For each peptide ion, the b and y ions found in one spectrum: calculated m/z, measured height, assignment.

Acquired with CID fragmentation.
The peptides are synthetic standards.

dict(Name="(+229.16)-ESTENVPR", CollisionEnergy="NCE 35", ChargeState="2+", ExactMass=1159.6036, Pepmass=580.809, mz=[175.1190, 272.1717, 307.6665, 358.1903, 359.2128, 371.2401, 401.7063, 446.2448, 485.2831, 547.2925, 614.3256, 676.3351, 715.3734, 790.3781, 802.4053, 889.4465, 986.4992], y=[17, 27, 5, 5, 36, 12, 4, 6, 99, 83, 22, 79, 10, 71, 41, 100, 29], annotation=["y1", "y2", "y5^2+", "y6^2+", "b1", "y3", "y7^2+", "b2", "y4", "b3", "y5", "b4", "y6", "b5", "y7", "b6", "b7"])

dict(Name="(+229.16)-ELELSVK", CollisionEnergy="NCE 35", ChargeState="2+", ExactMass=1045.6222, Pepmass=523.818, mz=[246.1812, 288.1736, 333.2133, 344.7156, 359.2128, 446.2973, 472.2969, 575.3399, 601.3395, 688.4240, 714.4235, 801.4556, 900.5240], y=[16, 4, 11, 2, 11, 69, 17, 2, 100, 9, 46, 85, 51], annotation=["y2", "y5^2+", "y3", "y6^2+", "b1", "y4", "b2", "y5", "b3", "y6", "b4", "b5", "b6"])

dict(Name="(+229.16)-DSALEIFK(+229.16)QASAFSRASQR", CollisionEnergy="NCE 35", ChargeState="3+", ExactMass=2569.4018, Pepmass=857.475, mz=[303.1775, 345.1971, 390.2096, 426.2278, 432.2292, 461.2467, 461.7463, 503.2663, 505.2623, 540.7809, 604.8102, 616.3503, 617.3478, 681.9053, 704.3798, 745.3929, 781.4531, 783.4391, 824.9692, 858.4770, 860.4877, 913.5154, 922.4854, 934.0219, 977.5380, 1005.5454, 1009.5174, 1034.5787, 1055.5885, 1070.0973, 1080.5544, 1091.1071, 1113.6133, 1134.6230, 1198.6523, 1208.6130, 1362.8033], y=[2, 21, 2, 4, 10, 10, 2, 13, 4, 4, 4, 15, 6, 23, 12, 75, 37, 10, 52, 4, 8, 56, 4, 10, 19, 12, 8, 38, 10, 29, 8, 6, 87, 10, 100, 83, 2], annotation=["y2", "b1", "y3", "y7^2+", "b2", "y4", "y8^2+", "b3", "y9^2+", "y10^2+", "y11^2+", "b4", "y5", "b8^2+", "y6", "b5", "b10^2+", "y12^2+", "b11^2+", "b6", "b12^2+", "y14^2+", "y8", "b13^2+", "b14^2+", "b7", "y9", "y16^2+", "b15^2+", "y17^2+", "y10", "b16^2+", "y18^2+", "b17^2+", "b18^2+", "y11", "b8"])

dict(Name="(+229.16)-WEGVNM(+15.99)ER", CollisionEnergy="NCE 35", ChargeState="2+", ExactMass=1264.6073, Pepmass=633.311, mz=[545.2921, 602.3136, 701.3820, 721.3298], y=[10, 100, 5, 5], annotation=["b2", "b3", "b4", "y6"])

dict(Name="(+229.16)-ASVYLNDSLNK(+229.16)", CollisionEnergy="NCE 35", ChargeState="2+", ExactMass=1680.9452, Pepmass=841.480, mz=[301.2073, 376.2757, 388.2393, 487.3078, 490.3187, 603.4027, 650.3711, 690.4348, 691.3799, 763.4551, 805.4617, 877.4981, 919.5046, 992.5250, 1032.5887, 1079.5570, 1192.6411, 1195.6520, 1294.7205, 1306.6841, 1381.7524], y=[10, 12, 18, 25, 15, 7, 34, 100, 5, 31, 17, 14, 34, 90, 33, 9, 8, 47, 10, 13, 18], annotation=["b1", "y1", "b2", "b3", "y2", "y3", "b4", "y4", "y10^2+", "b5", "y5", "b6", "y6", "b7", "y7", "b8", "b9", "y8", "y9", "b10", "y10"])

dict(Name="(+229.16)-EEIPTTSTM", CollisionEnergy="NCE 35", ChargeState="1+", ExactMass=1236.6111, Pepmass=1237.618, mz=[359.2128, 488.2554, 601.3395, 637.2861, 698.3922, 750.3702, 799.4399, 900.4876, 987.5196, 1088.5673], y=[6, 67, 100, 12, 5, 3, 12, 17, 15, 15], annotation=["b1", "b2", "b3", "y6", "b4", "y7", "b5", "b6", "b7", "b8"])

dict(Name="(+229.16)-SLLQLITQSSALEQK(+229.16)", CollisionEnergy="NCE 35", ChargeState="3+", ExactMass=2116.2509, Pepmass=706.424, mz=[373.7341, 376.2757, 430.2863, 452.7687, 496.2847, 504.3343, 543.3704, 560.3140, 610.8378, 633.3769, 667.3799, 671.4290, 723.9219, 746.4610, 784.5130, 817.4981, 897.5970, 904.5301, 991.5621, 998.6448, 1126.7034, 1213.7354, 1300.7673, 1371.8044], y=[2, 74, 2, 2, 2, 96, 7, 4, 9, 100, 7, 13, 2, 52, 17, 22, 59, 15, 7, 20, 13, 4, 2, 7], annotation=["y4^2+", "y1", "b2", "y6^2+", "y7^2+", "y2", "b3", "y8^2+", "y9^2+", "y3", "y10^2+", "b4", "y11^2+", "y4", "b5", "y5", "b6", "y6", "y7", "b7", "b8", "b9", "b10", "b11"])

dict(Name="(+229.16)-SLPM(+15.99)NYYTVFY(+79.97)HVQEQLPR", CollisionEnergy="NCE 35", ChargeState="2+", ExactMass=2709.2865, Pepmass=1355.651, mz=[430.2863, 513.3143, 642.3569, 770.4155, 788.4174, 869.4839, 880.4138, 921.4122, 951.4807, 961.9455, 970.9464, 1006.5428, 1018.9669, 1092.4846, 1099.4969, 1114.5441, 1141.0110, 1163.5262, 1197.5531, 1215.5917, 1220.0684, 1249.5725, 1268.5947, 1314.6602, 1396.6409, 1461.7285, 1495.7094, 1596.7571, 1704.7582, 1759.8203, 1841.8171, 1922.8837, 1940.8855], y=[6, 5, 5, 11, 3, 8, 2, 2, 6, 2, 3, 16, 3, 9, 9, 10, 10, 2, 7, 9, 2, 16, 8, 100, 20, 5, 7, 12, 5, 8, 2, 4, 3], annotation=["b2", "y4", "y5", "y6", "b5", "y7", "y13^2+", "b12^2+", "b6", "y14^2+", "b13^2+", "y8", "y15^2+", "y16^2+", "b15^2+", "b7", "y17^2+", "b16^2+", "y18^2+", "b8", "b17^2+", "y9", "b18^2+", "b9", "y10", "b10", "y11", "y12", "b11", "y13", "b12", "y14", "b13"])

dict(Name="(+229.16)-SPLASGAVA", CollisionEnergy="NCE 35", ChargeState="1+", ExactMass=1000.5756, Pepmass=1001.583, mz=[317.1819, 527.3391, 598.3762, 685.3879, 742.4297, 813.4668, 912.5352], y=[4, 11, 21, 29, 13, 68, 100], annotation=["y4", "b3", "b4", "y8", "b6", "b7", "b8"])